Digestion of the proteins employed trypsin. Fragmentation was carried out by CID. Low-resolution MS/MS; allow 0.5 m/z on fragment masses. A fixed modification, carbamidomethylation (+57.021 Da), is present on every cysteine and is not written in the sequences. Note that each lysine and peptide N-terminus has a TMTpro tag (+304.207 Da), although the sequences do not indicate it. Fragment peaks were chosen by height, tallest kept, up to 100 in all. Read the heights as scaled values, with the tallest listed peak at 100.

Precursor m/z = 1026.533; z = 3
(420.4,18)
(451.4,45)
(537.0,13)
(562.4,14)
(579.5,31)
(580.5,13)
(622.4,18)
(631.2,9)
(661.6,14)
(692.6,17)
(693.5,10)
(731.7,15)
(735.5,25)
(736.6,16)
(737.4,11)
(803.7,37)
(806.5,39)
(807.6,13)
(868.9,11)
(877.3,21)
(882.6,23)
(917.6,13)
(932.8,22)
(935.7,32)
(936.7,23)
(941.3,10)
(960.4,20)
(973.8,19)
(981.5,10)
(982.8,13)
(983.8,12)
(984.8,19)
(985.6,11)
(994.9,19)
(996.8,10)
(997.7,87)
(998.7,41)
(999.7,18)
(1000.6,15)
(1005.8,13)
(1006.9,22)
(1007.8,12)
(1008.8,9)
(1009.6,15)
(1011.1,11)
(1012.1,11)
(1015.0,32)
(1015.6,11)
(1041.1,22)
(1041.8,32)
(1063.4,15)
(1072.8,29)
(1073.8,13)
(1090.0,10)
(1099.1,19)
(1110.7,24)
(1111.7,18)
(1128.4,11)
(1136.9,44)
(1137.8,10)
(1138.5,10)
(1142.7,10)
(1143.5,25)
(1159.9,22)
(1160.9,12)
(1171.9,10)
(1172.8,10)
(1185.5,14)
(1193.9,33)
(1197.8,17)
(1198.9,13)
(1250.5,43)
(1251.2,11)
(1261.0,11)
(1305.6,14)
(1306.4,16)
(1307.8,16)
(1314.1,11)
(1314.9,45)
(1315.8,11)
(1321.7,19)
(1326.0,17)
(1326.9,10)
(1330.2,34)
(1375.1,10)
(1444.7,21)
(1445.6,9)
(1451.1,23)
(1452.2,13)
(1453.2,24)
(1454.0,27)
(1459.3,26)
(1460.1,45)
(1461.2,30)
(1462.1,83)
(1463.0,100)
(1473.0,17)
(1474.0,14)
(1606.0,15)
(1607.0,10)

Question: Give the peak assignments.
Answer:
451.4,y1+
579.5,y2+
692.6,y3+
806.5,y4+
935.7,y5+
1072.8,y6+
537.0,y6++
1159.9,y7+
731.7,y10++
803.7,y12++
877.3,y13++
941.3,y14++
984.8,y15++
1041.1,y16++
420.4,b1+
622.4,b3+
735.5,b4+
882.6,b5+
997.7,b6+
1110.7,b7+
1197.8,b8+
1136.9,b18++
1193.9,b19++
1250.5,b20++
1142.7,y7-NH3+
1307.8,b9-H2O+
580.5,y2+ isotope
693.5,y3+ isotope
807.6,y4+ isotope
936.7,y5+ isotope
998.7,b6+ isotope
1073.8,y6+ isotope
1111.7,b7+ isotope
1160.9,y7+ isotope
1198.9,b8+ isotope

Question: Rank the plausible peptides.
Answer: DTTLFDLSQFGSSNTSHENLQK (99%)

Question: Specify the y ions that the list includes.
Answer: y1, y2, y3, y4, y5, y6, y7, y10, y12, y13, y14, y15 and y16.

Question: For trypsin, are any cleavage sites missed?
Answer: No site was missed.